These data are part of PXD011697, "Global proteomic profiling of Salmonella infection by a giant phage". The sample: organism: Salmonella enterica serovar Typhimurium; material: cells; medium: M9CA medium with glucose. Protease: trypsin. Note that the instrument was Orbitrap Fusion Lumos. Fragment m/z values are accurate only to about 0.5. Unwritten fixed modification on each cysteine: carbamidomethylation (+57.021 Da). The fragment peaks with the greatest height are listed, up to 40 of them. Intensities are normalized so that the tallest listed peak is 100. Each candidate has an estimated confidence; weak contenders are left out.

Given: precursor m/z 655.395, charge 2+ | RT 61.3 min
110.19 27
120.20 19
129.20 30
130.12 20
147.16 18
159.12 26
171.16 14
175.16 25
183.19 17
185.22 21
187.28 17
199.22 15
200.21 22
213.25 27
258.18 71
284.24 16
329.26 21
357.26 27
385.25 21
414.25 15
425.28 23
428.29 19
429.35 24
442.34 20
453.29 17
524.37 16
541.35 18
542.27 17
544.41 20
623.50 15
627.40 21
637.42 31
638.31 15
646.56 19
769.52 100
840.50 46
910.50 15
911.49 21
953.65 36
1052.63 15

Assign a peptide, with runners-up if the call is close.
TGVVLAPQGGILGK (secure, 99%)

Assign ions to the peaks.
y1-H2O+ at 129.20 | y1+ at 147.16 | b2+ at 159.12 | b3+ at 258.18 | a4+ at 329.26 | b4+ at 357.26 | y8++ at 385.25 | a5+ at 442.34 | b6-NH3+ at 524.37 | b6+ at 541.35 | y6+ at 544.41 | precursor-H2O++ at 646.56 | y8+ at 769.52 | y9+ at 840.50 | y10+ at 953.65 | y11+ at 1052.63

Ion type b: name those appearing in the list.
b2, b3, b4 and b6.

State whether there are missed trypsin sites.
It has none.

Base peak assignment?
For m/z 769.52, the assignment is y8+: the last 8 residues (PQGGILGK), charge 1+.